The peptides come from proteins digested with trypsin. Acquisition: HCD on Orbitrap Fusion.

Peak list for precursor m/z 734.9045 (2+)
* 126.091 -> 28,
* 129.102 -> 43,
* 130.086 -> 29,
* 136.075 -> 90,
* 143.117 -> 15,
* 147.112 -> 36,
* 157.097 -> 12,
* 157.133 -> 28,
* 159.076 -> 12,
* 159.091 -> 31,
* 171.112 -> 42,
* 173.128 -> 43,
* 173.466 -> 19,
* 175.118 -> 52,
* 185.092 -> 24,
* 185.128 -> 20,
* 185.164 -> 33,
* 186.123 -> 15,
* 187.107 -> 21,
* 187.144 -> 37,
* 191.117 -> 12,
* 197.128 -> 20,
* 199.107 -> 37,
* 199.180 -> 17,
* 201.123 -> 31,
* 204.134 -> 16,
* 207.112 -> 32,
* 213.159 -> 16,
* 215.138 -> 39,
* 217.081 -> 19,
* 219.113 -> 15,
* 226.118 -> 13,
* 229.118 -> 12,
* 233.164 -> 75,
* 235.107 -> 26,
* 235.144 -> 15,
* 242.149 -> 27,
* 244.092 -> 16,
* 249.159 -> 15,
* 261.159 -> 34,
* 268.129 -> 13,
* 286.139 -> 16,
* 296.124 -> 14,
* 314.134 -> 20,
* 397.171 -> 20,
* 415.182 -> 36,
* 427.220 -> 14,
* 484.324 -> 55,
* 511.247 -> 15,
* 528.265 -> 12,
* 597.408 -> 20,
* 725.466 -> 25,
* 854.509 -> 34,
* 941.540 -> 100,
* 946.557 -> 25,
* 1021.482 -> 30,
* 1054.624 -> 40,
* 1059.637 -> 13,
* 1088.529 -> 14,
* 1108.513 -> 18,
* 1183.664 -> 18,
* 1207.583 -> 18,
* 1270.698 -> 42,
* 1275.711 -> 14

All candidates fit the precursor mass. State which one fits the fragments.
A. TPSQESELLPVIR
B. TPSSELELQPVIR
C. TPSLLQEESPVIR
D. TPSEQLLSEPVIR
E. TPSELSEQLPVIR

Answer: E (TPSELSEQLPVIR).

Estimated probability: 0.99
Peak identities: [(175.118, "y(1)"), (484.324, "y(4)"), (597.408, "y(5)"), (725.466, "y(6)"), (854.509, "y(7)"), (941.540, "y(8)"), (1054.624, "y(9)"), (1183.664, "y(10)"), (1270.698, "y(11)"), (199.107, "b(2)"), (286.139, "b(3)"), (415.182, "b(4)"), (528.265, "b(5)"), (268.129, "b(3)-H2O"), (397.171, "b(4)-H2O"), (171.112, "a(2)"), (296.124, "int(PSE-H2O)"), (314.134, "int(PSE)"), (427.220, "int(PSEL)")]